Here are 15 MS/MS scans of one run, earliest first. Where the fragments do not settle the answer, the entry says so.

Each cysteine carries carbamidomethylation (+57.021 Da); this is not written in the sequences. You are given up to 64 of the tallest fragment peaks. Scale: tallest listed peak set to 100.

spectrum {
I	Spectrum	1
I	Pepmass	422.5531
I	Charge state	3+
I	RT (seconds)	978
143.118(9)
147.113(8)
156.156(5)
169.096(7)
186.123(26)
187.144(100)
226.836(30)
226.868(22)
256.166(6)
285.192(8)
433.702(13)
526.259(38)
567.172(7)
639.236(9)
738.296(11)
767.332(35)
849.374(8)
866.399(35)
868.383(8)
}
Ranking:
  TLGKVGSRCCK, probability 0.90
Share of listed intensity explained: 70%
Interpreted peaks:
- 147.113: y1
- 186.123: int GK
- 187.144: a2
- 285.192: int GKV
- 433.702: y7 2+
- 526.259: y9 2+
- 767.332: y6
- 849.374: y7-NH3
- 866.399: y7

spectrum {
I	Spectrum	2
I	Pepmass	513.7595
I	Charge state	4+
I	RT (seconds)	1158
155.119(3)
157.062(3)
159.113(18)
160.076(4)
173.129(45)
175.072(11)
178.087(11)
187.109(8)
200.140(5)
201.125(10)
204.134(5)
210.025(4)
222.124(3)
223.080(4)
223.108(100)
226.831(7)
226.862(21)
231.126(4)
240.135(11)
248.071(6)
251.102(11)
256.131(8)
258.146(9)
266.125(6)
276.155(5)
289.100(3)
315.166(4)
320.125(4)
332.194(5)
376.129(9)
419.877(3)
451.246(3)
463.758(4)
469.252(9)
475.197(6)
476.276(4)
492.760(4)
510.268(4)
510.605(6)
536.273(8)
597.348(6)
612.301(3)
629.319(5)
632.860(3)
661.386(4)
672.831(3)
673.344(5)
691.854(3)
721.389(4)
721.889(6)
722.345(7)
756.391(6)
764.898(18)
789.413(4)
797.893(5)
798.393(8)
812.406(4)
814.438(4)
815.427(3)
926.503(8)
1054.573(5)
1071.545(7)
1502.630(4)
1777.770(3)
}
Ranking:
  SYSSVSCQVKHQGKTVEK, probability 0.90
Share of listed intensity explained: 41%
Interpreted peaks:
- 223.108: a2
- 251.102: b2
- 258.146: y2-H2O
- 276.155: y2
- 320.125: b3-H2O
- 376.129: int SCQ
- 463.758: y8 2+
- 475.197: int VSCQ
- 476.276: y4
- 510.268: y13 3+
- 510.605: y13 3+ isotope
- 632.860: y11-NH3 2+
- 661.386: y6
- 721.389: y12 2+
- 721.889: y12 2+ isotope
- 756.391: y13-NH3 2+
- 764.898: y13 2+
- 814.438: y14 2+
- 926.503: y8

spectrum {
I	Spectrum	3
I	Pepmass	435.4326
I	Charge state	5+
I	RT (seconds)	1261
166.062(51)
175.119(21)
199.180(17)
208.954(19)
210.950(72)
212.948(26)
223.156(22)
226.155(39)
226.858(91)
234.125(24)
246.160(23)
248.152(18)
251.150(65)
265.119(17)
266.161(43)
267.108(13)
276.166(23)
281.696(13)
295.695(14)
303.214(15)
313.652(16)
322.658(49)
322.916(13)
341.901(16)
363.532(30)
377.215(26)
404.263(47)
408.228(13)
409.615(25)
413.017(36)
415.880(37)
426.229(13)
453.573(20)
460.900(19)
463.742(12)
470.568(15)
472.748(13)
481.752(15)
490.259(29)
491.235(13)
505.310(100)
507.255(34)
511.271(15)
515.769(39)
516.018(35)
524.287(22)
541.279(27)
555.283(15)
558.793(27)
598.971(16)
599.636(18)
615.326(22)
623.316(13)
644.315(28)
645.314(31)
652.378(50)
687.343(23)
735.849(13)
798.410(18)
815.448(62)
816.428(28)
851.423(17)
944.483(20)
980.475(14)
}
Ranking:
  IHKPKVCTQHEYFTTRK, probability 0.99
Share of listed intensity explained: 32%
Interpreted peaks:
- 223.156: a2
- 251.150: b2
- 303.214: y2
- 404.263: y3
- 408.228: y6 2+
- 453.573: b11 3+
- 463.742: y7-H2O 2+
- 472.748: y7 2+
- 505.310: y4
- 541.279: y8 2+
- 598.971: y14 3+
- 615.326: b10 2+
- 652.378: y5
- 687.343: y16 3+
- 735.849: y11 2+
- 798.410: y6-NH3
- 815.448: y6
- 944.483: y7

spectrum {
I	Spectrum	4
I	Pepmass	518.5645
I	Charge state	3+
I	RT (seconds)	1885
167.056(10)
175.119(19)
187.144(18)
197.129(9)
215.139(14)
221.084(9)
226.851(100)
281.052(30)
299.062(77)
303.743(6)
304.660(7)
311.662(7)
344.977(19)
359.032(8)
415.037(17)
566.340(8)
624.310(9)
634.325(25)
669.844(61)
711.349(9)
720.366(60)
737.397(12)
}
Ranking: none found

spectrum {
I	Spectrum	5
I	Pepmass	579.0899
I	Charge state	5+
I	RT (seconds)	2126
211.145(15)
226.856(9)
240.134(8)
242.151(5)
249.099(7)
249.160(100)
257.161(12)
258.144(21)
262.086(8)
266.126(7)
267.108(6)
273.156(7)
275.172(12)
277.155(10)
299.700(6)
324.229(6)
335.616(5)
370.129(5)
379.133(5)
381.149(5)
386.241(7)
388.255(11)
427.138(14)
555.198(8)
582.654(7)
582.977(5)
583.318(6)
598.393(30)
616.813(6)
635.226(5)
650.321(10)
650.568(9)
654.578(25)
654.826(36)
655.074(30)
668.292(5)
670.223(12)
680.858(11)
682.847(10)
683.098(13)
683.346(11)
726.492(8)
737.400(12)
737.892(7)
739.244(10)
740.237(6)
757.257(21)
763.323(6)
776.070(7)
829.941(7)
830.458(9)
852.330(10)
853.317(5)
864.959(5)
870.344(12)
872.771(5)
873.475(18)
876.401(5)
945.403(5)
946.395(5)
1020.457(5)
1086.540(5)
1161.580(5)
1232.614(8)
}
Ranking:
  YICEHQDSISGKLKACCDKPLLQK, probability 0.99
Share of listed intensity explained: 53%
Interpreted peaks:
- 211.145: int PL
- 242.151: int LQ
- 249.099: int EH-H2O
- 249.160: a2
- 257.161: y2-H2O
- 258.144: y2-NH3
- 266.126: int HQ
- 267.108: int EH
- 273.156: int SGK
- 275.172: y2
- 277.155: b2
- 299.700: y5 2+
- 324.229: int PLL
- 381.149: int HQD
- 386.241: int ISGK
- 388.255: y3
- 427.138: int CEH
- 555.198: int CEHQ
- 582.654: y15 3+
- 598.393: y5
- 616.813: y10 2+
- 680.858: y11 2+
- 726.492: y6
- 737.400: y12 2+
- 776.070: y20 3+
- 864.959: y15-NH3 2+
- 873.475: y15 2+
- 1161.580: y9
- 1232.614: y10

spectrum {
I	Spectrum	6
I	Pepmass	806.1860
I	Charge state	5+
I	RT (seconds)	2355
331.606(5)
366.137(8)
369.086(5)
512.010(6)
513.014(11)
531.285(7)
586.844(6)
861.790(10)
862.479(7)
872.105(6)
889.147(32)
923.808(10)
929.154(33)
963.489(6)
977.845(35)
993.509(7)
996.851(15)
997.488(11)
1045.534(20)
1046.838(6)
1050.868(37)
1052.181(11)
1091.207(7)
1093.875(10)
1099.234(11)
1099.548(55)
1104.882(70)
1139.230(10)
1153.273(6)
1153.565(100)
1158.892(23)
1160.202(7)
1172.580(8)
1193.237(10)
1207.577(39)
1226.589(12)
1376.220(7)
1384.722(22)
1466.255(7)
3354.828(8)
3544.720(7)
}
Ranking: no peptide assigned

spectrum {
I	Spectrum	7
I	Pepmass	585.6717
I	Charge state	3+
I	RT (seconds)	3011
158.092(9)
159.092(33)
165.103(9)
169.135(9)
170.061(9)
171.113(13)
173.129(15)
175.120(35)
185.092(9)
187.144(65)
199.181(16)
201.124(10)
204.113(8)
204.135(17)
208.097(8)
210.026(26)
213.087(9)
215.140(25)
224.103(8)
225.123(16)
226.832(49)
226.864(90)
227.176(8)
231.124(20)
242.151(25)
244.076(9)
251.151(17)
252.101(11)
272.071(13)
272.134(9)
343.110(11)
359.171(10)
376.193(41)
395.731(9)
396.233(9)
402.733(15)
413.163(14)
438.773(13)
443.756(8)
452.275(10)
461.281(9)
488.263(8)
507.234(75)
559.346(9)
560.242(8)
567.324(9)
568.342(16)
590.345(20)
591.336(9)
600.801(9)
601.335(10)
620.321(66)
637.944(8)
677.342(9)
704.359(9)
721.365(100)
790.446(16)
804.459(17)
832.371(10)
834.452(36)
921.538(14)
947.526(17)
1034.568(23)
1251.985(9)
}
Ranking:
  LQTKHLSLLTIMSNR, probability 0.99
Share of listed intensity explained: 59%
Interpreted peaks:
- 158.092: y1-NH3
- 173.129: int LS-CO
- 175.120: y1
- 187.144: int LT-CO
- 199.181: int LL-CO
- 201.124: int LS
- 215.140: int LT
- 225.123: b2-NH3
- 227.176: int LL
- 242.151: b2
- 251.151: int HL
- 272.134: y2-NH3
- 359.171: y3-NH3
- 376.193: y3
- 395.731: b7-H2O 2+
- 396.233: b7-H2O 2+ isotope
- 452.275: b8-H2O 2+
- 461.281: b8 2+
- 507.234: y4
- 559.346: b10-H2O 2+
- 568.342: b10 2+
- 590.345: b5-H2O
- 591.336: b5-NH3
- 620.321: y5
- 721.365: y6
- 790.446: b7-H2O
- 834.452: y7
- 921.538: b8
- 947.526: y8
- 1034.568: y9

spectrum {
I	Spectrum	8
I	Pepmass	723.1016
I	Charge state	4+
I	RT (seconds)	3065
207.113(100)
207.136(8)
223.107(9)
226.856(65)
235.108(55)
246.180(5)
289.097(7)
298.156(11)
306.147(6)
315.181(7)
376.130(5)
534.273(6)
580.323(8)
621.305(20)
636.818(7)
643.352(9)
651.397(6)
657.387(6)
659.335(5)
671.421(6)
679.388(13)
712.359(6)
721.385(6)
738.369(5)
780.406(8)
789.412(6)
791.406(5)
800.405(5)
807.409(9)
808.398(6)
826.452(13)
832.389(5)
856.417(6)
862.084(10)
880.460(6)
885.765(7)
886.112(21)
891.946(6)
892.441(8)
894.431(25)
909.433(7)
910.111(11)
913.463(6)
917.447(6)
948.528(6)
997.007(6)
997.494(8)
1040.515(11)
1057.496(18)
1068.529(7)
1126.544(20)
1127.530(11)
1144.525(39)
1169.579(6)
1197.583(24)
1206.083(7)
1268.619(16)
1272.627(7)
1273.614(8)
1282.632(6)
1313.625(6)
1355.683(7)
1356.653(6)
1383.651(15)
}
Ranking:
  YAASSYLTRTSTEWKSYSSVSCQVK, probability 0.90
Share of listed intensity explained: 46%
Interpreted peaks:
- 207.113: a2
- 235.108: b2
- 246.180: y2
- 289.097: int CQ
- 306.147: b3
- 315.181: int WK
- 376.130: int SCQ
- 534.273: y4
- 621.305: y5
- 636.818: y11 2+
- 807.409: y7
- 862.084: y22 3+
- 885.765: y23 3+
- 894.431: y8
- 909.433: y24 3+
- 1057.496: y9
- 1126.544: b20-NH3 2+
- 1144.525: y10
- 1272.627: y11

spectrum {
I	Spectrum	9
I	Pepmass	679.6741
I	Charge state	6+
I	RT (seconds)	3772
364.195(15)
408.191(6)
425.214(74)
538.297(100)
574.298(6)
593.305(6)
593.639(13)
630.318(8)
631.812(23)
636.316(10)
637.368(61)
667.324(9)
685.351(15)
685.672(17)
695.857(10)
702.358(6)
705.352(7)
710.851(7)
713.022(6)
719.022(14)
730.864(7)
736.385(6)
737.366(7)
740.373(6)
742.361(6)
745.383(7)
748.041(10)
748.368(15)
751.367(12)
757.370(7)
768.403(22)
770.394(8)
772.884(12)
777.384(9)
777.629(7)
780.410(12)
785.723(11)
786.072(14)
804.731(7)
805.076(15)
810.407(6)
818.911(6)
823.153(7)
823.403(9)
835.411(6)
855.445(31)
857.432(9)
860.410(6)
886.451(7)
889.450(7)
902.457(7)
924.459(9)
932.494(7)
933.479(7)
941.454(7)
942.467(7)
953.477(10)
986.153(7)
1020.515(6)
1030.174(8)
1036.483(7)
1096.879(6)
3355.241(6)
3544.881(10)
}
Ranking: unidentified

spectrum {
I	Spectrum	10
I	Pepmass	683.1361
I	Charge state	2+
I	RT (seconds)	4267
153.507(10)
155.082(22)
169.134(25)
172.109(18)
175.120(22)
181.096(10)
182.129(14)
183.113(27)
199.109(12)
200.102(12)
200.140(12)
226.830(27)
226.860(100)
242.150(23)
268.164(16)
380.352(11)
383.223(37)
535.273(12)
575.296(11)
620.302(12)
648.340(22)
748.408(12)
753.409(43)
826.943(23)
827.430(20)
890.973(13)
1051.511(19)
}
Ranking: no confident match

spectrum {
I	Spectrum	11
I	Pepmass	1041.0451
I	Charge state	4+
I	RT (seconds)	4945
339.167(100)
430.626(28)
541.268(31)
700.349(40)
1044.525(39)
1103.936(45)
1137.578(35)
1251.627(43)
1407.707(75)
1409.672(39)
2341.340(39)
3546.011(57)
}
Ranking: no reliable match

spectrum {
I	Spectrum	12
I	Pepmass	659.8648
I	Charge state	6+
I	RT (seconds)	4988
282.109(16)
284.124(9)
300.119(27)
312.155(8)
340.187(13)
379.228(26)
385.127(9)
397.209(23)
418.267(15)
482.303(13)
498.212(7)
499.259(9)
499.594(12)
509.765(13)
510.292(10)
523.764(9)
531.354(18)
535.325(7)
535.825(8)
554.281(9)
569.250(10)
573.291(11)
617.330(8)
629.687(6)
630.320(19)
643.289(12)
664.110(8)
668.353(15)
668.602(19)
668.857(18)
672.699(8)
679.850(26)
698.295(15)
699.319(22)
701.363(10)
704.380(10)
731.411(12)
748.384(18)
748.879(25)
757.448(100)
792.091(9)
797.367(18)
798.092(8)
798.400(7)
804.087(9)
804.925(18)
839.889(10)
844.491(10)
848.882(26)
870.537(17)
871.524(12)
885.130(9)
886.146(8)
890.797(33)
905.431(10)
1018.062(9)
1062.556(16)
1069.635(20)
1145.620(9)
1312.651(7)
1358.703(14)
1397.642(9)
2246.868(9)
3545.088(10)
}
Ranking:
  FLGNRHSSFVNVHLPKLSISGTYDLTSILPELGITK, probability 0.90
Share of listed intensity explained: 45%
Interpreted peaks:
- 340.187: int LPE
- 379.228: y7 2+
- 397.209: int PELG
- 418.267: y4
- 499.259: b13 3+
- 499.594: b13 3+ isotope
- 510.292: int PELGI
- 523.764: b9 2+
- 531.354: y5
- 535.825: y10 2+
- 573.291: b10 2+
- 630.320: b11 2+
- 679.850: b12 2+
- 748.384: b13 2+
- 748.879: b13 2+ isotope
- 757.448: y7
- 804.925: b14 2+
- 870.537: y8
- 890.797: b24 3+
- 1358.703: b12

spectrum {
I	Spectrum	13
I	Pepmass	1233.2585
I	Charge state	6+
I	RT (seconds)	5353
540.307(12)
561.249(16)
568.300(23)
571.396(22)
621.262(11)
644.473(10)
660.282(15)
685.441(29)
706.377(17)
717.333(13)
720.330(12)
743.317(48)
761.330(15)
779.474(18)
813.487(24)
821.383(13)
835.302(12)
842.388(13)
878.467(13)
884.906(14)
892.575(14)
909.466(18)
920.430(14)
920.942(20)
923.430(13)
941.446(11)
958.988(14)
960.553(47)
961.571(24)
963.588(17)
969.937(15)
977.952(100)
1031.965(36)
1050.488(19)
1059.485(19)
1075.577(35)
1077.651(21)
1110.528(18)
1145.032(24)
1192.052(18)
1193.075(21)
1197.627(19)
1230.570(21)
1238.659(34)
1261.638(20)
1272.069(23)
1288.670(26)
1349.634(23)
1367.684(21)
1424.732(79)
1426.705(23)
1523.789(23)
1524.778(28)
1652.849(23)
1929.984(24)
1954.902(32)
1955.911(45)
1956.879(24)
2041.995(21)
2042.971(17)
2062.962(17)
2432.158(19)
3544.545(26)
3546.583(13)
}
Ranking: no peptide assigned

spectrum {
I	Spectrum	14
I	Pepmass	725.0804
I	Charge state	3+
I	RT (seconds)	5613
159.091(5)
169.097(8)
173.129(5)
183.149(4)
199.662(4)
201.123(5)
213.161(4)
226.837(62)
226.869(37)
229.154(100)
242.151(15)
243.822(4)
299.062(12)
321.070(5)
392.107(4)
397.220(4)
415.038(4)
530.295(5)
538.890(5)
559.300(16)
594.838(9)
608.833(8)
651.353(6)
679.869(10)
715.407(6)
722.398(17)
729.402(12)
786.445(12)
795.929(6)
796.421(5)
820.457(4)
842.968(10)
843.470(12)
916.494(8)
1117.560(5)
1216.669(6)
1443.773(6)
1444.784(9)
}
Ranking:
  LQPWLRQHLEGVLNFLPL, probability 0.90
Share of listed intensity explained: 41%
Interpreted peaks:
- 159.091: imm. W
- 229.154: y2
- 242.151: b2
- 397.220: int PWL
- 530.295: b8 2+
- 651.353: b10 2+
- 679.869: b11 2+
- 729.402: b12 2+
- 842.968: b14 2+
- 843.470: b14 2+ isotope
- 916.494: b15 2+

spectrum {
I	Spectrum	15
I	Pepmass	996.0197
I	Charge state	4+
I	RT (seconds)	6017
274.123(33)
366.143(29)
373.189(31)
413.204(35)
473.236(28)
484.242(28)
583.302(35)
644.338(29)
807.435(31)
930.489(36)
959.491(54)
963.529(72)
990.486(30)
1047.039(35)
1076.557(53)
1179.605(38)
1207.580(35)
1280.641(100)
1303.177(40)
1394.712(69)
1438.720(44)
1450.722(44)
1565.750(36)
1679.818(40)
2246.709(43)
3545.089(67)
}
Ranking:
  ATVVCLISDFSPSGLEVIWKVNDAVTTDGVQTTRSSK, probability 0.90
Share of listed intensity explained: 57%
Interpreted peaks:
- 274.123: int CL
- 373.189: int VCL
- 484.242: int PSGLE
- 644.338: b6
- 807.435: y7
- 959.491: b9
- 963.529: y9
- 1047.039: y19 2+
- 1179.605: y11
- 1280.641: y12
- 1394.712: y26 2+
- 1450.722: y14
- 1565.750: y15
- 1679.818: y16

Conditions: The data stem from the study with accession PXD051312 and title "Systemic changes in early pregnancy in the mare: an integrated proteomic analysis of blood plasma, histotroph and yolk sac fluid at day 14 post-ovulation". The sample comes from Equus caballus. Sample details: health: non-pregnant; time: day 14 post-ovulation. Proteins were digested with trypsin. Frag. method: HCD.